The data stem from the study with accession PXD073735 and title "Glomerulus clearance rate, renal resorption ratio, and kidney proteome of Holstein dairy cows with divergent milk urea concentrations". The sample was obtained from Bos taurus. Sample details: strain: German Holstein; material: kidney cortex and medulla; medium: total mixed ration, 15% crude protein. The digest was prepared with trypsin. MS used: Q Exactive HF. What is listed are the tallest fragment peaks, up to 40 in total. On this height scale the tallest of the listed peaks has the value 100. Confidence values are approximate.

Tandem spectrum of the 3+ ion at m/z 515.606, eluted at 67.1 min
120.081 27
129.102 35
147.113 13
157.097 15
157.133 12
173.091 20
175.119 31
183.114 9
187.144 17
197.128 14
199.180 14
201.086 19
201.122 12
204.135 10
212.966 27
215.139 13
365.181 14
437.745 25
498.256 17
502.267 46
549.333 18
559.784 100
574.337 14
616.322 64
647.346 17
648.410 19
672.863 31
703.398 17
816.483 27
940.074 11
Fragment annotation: y1 +R 175.119 | y5 647.346 | y7^2 +AR 437.745 | y8^2 +E 502.267 | y9^2 +D 559.784 | y10^2 +L 616.322 | y11^2 +L 672.863 | b2 +EA 201.086 | b9^2 498.256 | a2 173.091 | immonium F 120.081
Best candidate: EALLDEARPLFDR (99%)
Modified residues: none
Elemental formula: C68H109N19O22
Intensity explained: 56%
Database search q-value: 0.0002